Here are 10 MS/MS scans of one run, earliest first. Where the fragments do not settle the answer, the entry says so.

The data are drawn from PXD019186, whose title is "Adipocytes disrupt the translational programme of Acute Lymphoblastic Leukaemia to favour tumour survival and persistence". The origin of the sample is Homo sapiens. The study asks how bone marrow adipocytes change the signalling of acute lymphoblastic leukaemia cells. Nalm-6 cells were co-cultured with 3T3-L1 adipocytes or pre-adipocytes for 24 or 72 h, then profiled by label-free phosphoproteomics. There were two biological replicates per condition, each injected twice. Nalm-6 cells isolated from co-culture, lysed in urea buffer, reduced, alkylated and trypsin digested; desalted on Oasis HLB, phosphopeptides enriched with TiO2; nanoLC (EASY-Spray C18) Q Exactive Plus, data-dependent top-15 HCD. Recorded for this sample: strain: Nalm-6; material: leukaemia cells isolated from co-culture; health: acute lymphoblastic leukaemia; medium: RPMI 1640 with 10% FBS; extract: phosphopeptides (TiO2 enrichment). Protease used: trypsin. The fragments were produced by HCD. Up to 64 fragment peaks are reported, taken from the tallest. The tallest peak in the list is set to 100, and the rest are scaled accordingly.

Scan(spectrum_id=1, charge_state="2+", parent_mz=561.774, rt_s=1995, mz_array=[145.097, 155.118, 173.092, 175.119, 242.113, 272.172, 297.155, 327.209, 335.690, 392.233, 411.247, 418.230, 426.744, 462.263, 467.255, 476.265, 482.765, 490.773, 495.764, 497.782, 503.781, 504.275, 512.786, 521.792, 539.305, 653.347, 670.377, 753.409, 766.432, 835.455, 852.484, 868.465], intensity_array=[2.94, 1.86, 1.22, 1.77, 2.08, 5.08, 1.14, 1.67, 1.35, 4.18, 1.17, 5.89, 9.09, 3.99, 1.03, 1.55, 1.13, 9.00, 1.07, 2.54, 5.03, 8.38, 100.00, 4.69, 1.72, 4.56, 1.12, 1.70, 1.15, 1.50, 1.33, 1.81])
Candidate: TAS(ph)LNQRPR
Match probability: 0.99
Protein's organism: Homo sapiens
Interpreted peaks: a2 at 145.097, b2 at 173.092, y1 at 175.119, b3-H3PO4 at 242.113, y2 at 272.172, y5 2+ at 335.690, y6 2+ at 392.233, y3-NH3 at 411.247, y7-H3PO4 2+ at 426.744, y8-H3PO4 2+ at 462.263, precursor-H3PO4 2+ at 512.786, y4-NH3 at 539.305, y5-NH3 at 653.347, y5 at 670.377, y6-NH3 at 766.432, y7-H3PO4 at 852.484

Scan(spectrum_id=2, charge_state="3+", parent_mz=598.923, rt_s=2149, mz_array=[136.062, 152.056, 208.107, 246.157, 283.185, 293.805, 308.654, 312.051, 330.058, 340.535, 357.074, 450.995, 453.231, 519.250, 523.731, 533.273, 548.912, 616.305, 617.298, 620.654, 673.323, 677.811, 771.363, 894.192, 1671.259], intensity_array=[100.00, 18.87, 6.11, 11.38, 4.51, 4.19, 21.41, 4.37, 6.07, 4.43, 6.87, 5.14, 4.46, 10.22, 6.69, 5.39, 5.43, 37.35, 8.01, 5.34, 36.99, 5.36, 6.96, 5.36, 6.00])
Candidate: GPHHLDNSS(ph)PGPGSEAR
Match probability: 0.60
Also possible: GPHHLDNS(ph)SPGPGSEAR [0.30]
The site of the modification is ambiguous.
Protein's organism: Homo sapiens
Interpreted peaks for the first candidate: y2 at 246.157, y6 2+ at 308.654, y5 at 519.250, y6 at 616.305, y7 at 673.323, b7 at 771.363

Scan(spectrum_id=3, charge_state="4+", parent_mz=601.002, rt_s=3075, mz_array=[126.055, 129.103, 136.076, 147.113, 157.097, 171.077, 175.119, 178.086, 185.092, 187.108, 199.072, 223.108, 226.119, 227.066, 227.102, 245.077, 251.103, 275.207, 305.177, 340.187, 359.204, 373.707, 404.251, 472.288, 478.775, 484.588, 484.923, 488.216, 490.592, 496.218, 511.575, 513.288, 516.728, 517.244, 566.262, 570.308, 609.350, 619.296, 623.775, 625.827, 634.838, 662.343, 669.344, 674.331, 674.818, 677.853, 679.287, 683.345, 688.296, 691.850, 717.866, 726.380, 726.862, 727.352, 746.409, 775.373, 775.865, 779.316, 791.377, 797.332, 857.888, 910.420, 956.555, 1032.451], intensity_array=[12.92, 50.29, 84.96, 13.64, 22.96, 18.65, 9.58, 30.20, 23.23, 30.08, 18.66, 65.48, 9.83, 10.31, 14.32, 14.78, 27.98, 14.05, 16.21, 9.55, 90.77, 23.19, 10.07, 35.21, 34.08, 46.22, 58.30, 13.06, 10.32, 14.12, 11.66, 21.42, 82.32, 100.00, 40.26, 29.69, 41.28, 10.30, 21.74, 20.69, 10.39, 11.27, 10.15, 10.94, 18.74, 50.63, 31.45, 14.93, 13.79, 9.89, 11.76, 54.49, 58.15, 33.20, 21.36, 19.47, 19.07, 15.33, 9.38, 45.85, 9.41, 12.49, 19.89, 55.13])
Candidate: ESEDKPEIEDVGS(ph)DEEEEKK
Match probability: 0.99
Protein's organism: Homo sapiens
Interpreted peaks: y1-H2O at 129.103, y1 at 147.113, b2-H2O at 199.072, y2 at 275.207, internal PEI at 340.187, y3 at 404.251, y8-H3PO4 2+ at 488.216, y9-H3PO4 2+ at 516.728, y10-H3PO4 2+ at 566.262, y11-H3PO4 2+ at 623.775, y5 at 662.343, y12-H3PO4 2+ at 688.296, y6 at 791.377, b7-H2O at 797.332, y15-H3PO4 2+ at 857.888, b8-H2O at 910.420, y9-H3PO4 at 1032.451

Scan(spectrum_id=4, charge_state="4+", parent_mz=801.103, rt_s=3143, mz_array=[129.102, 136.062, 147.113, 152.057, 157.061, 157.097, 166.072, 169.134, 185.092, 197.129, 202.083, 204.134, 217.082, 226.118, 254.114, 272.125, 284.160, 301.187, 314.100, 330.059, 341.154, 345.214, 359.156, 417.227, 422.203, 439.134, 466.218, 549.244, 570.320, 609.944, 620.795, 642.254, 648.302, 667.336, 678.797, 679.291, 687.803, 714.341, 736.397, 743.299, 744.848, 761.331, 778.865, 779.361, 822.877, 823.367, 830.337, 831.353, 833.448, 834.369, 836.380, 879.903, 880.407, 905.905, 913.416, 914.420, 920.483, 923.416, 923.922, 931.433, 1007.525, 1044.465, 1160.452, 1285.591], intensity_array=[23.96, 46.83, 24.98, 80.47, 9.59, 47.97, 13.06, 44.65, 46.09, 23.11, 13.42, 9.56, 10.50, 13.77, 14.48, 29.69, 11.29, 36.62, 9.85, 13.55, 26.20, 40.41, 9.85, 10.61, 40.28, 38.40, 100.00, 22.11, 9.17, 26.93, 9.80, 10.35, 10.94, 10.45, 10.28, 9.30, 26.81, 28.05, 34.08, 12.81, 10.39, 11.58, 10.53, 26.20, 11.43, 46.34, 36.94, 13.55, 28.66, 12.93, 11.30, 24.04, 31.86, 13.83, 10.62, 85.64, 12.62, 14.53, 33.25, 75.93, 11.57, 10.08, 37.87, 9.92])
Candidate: SPSPSSPAAVNHHSSSDISPVSNESTSSS(ph)PGK
Match probability: 0.50
Also possible: SPSPSSPAAVNHHSSSDISPVSNESTS(ph)SSPGK [0.15]; SPSPSSPAAVNHHSSSDISPVSNESTSS(ph)SPGK [0.15]; something else [0.20]
The site of the modification is ambiguous.
Protein's organism: Homo sapiens
Interpreted peaks for the first candidate: y1-H2O at 129.102, y1 at 147.113, a2 at 157.097, b2 at 185.092, y2 at 204.134, b3-H2O at 254.114, b3 at 272.125, y3-NH3 at 284.160, y3 at 301.187, internal SPSS at 359.156, b17 3+ at 549.244, y6 at 642.254, b20 3+ at 648.302, y13 2+ at 678.797, y7 at 743.299, b17 2+ at 823.367, y8 at 830.337, b18 2+ at 879.903, b18 2+ isotope at 880.407, b19-H2O 2+ at 914.420, b19 2+ at 923.416, y11 at 1160.452

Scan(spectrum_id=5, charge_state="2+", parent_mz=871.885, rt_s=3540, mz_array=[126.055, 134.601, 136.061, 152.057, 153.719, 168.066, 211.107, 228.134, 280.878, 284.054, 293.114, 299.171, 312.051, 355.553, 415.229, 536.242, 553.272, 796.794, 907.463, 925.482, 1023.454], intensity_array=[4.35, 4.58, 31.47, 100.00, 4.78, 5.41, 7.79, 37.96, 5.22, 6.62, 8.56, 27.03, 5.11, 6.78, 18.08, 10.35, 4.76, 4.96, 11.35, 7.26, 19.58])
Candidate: VQAYEEPSVASS(ph)PNGK
Match probability: 0.65
Also possible: VQAYEEPSVAS(ph)SPNGK [0.15]; VQAYEEPS(ph)VASSPNGK [0.10]
The site of the modification is ambiguous.
Protein's organism: Homo sapiens
Interpreted peaks for the first candidate: b2-NH3 at 211.107, b2 at 228.134, b3 at 299.171, y4 at 415.229, y10-H3PO4 at 925.482, y10 at 1023.454

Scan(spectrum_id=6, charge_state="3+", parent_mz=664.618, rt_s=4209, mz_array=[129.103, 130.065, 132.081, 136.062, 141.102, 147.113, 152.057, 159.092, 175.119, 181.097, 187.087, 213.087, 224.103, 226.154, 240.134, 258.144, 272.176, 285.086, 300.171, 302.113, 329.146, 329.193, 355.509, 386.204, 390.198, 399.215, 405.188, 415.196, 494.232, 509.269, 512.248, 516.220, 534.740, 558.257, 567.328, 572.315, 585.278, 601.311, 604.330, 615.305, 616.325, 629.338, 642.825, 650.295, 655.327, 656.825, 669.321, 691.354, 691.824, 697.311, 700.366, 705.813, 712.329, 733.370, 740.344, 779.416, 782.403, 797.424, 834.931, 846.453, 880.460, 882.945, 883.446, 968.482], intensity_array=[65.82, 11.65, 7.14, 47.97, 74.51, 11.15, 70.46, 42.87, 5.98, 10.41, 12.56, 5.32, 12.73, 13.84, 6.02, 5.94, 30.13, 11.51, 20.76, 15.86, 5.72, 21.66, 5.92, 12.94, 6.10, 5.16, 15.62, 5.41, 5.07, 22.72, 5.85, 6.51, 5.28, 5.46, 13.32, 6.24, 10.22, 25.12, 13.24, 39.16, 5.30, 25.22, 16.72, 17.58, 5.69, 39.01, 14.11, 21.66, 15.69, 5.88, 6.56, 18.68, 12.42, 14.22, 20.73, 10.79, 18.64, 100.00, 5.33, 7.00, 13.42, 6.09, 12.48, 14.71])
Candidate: IWDPT(ph)PSHT(ph)PAGAATPGR
Match probability: 0.98
Protein's organism: Homo sapiens
Interpreted peaks: imm W at 159.092, y1 at 175.119, a2 at 272.176, b2 at 300.171, y3 at 329.193, y9 2+ at 399.215, b3 at 415.196, b4-H2O at 494.232, y11-H3PO4 2+ at 509.269, b4 at 512.248, y11 2+ at 558.257, y6 at 572.315, y13-H3PO4 2+ at 601.311, y7 at 629.338, y13 2+ at 650.295, y14-H3PO4 2+ at 691.824, b13-H3PO4 2+ at 697.311, y8 at 700.366, y15-H3PO4 2+ at 740.344, y9-H2O at 779.416, y9 at 797.424, y10-H3PO4 at 880.460

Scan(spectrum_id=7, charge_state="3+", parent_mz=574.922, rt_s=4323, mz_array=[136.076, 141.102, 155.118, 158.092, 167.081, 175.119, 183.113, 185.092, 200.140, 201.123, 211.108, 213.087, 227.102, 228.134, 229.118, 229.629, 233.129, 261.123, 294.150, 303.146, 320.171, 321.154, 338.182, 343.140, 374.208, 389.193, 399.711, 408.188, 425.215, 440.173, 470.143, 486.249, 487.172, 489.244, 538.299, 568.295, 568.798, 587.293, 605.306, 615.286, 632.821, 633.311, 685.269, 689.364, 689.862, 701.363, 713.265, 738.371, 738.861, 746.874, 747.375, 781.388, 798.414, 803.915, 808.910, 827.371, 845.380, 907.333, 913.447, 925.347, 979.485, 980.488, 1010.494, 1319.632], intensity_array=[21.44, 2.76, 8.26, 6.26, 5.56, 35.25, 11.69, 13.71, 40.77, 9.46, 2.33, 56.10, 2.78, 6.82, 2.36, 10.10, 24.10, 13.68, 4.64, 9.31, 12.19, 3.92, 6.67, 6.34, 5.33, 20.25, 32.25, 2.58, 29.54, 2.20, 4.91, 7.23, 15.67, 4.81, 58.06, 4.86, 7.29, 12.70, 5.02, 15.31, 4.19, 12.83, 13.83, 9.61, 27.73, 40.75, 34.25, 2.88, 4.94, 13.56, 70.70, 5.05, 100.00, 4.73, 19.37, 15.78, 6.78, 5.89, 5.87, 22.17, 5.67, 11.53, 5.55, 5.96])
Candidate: YRS(ph)PEPDPYLSYR
Match probability: 0.99
Protein's organism: Homo sapiens
Interpreted peaks: imm Y at 136.076, y1-NH3 at 158.092, y1 at 175.119, internal LS-H2O at 183.113, internal PD-CO at 185.092, internal LS at 201.123, internal PD at 213.087, internal PE at 227.102, internal PY-CO at 233.129, internal PY at 261.123, b2-NH3 at 303.146, b2 at 320.171, y2-NH3 at 321.154, y2 at 338.182, internal PYL at 374.208, b3-H3PO4 at 389.193, y6 2+ at 399.711, y3-NH3 at 408.188, y3 at 425.215, b3-NH3 at 470.143, b4-H3PO4 at 486.249, b3 at 487.172, y4 at 538.299, b5-H3PO4 at 615.286, a5 at 685.269, y5 at 701.363, b5 at 713.265, y6-NH3 at 781.388, y6 at 798.414, b7-H3PO4 at 827.371, b7-H2O at 907.333, y7 at 913.447, b7 at 925.347, y8 at 1010.494

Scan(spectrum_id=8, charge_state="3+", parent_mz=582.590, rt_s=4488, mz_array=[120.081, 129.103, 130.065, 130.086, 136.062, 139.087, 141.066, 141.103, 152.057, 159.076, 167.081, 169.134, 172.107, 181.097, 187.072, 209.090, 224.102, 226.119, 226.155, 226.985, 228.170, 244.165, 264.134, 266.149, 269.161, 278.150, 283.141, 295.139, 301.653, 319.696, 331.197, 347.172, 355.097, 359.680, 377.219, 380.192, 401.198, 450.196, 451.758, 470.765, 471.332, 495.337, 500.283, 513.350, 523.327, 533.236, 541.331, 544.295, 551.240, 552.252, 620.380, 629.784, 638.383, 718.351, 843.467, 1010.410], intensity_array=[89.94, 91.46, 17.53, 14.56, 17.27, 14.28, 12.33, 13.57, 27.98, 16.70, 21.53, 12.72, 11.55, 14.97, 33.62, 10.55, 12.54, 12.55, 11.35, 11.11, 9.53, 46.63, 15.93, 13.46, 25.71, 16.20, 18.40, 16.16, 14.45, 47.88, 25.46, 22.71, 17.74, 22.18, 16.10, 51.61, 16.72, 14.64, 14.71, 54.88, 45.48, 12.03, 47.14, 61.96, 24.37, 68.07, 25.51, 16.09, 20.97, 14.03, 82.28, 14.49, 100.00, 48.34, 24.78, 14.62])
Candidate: GES(ph)PPTPPGQPPIS(ph)PK
Match probability: 0.65
Also possible: GESPPT(ph)PPGQPPIS(ph)PK [0.25]
The site of the modification is ambiguous.
Protein's organism: Homo sapiens
Interpreted peaks for the first candidate: y1-H2O at 129.103, y1-NH3 at 130.086, a2 at 159.076, b2 at 187.072, y2-H2O at 226.155, y2 at 244.165, internal PGQ at 283.141, y6 2+ at 359.680, internal PPGQ at 380.192, b5-H3PO4 at 450.196, y9-H3PO4 2+ at 451.758, y10-H3PO4 2+ at 500.283, y5-H3PO4 at 523.327, b6-H3PO4 at 551.240, y6-H3PO4 at 620.380, y6 at 718.351, b10-H2O at 1010.410

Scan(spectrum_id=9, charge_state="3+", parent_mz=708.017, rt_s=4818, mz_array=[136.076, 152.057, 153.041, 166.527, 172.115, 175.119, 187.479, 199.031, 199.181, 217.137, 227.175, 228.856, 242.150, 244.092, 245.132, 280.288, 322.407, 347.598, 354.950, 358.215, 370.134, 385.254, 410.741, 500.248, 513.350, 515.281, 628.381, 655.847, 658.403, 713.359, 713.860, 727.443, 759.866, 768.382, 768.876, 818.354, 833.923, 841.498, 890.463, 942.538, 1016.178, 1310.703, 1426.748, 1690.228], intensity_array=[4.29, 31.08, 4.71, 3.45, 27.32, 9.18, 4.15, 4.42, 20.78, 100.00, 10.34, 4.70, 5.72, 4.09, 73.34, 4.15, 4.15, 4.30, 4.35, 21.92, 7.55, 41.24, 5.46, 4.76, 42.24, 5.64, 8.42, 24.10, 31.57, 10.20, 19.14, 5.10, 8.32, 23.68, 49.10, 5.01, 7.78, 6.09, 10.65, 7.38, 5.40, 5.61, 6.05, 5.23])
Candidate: MILIQDGS(ph)QNTNVDKPLR
Match probability: 0.95
Protein's organism: Homo sapiens
Interpreted peaks: y1 at 175.119, internal IL-CO at 199.181, a2 at 217.137, internal IL at 227.175, internal IQ at 242.150, internal QD at 244.092, b2 at 245.132, b3 at 358.215, y3 at 385.254, y4 at 513.350, y5 at 628.381, y12-H3PO4 2+ at 655.847, y13-H3PO4 2+ at 713.359, y6 at 727.443, y15-H3PO4 2+ at 833.923, y7 at 841.498, y16-H3PO4 2+ at 890.463, y8 at 942.538

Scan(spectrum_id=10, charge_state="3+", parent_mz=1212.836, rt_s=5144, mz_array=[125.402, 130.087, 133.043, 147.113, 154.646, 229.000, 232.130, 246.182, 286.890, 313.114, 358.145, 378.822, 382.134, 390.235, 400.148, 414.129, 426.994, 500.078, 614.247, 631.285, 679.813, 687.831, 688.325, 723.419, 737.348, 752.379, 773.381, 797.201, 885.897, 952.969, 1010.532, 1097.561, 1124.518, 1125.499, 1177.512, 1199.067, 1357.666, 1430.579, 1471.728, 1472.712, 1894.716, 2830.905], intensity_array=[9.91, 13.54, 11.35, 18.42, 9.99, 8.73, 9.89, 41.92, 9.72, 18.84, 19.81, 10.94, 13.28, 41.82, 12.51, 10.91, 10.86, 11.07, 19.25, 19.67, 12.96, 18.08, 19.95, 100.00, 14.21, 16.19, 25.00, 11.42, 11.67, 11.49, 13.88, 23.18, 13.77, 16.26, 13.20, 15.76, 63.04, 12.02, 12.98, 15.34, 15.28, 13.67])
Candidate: (pyro)-QGSGSSQPM(ox)EVQEGYGFGS(ph)GDDPYSSAEPHVSGVK
Match probability: 0.80
Also possible: something else [0.20]
Interpreted peaks: y1-NH3 at 130.087, y1 at 147.113, y2 at 246.182, b4 at 313.114, b5-H2O at 382.134, y4 at 390.235, b5 at 400.148, y7 at 723.419, y18-H3PO4 2+ at 885.897, y10 at 1010.532, y11 at 1097.561, y13 at 1357.666, y14 at 1472.712